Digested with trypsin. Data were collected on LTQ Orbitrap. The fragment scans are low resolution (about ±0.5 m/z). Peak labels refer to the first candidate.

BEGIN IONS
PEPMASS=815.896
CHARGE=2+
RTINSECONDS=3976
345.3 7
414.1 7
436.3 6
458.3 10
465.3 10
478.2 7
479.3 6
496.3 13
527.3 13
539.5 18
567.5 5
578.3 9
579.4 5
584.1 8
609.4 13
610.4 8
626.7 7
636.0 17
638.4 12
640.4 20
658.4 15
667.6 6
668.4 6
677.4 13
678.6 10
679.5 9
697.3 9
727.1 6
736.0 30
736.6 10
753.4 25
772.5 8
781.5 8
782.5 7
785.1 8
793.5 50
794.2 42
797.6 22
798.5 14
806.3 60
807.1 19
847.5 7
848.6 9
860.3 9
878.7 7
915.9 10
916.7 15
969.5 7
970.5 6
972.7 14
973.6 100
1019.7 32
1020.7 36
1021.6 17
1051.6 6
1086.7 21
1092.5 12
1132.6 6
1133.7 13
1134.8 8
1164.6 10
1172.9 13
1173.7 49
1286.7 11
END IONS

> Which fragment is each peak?
973.6 → y8
1173.7 → y10
753.4 → y6
1086.7 → y9
640.4 → b6-H2O
539.5 → y4
916.7 → y7
658.4 → b6
527.3 → b5-H2O
638.4 → y5
1286.7 → y11
458.3 → b4
878.7 → b8
345.3 → b3

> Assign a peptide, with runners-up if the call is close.
AC(+57.02)LISLGYDVENDR(+6.02), probability 0.99

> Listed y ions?
y4, y5, y6, y7, y8, y9, y10 and y11.

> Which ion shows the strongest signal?
mz=973.6; ion=y8; description=the last 8 residues (GYDVENDR), charge 1+

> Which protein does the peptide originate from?
Alpha-actinin-4 (Actn4, P57780), residues 793 to 806.

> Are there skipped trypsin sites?
None present.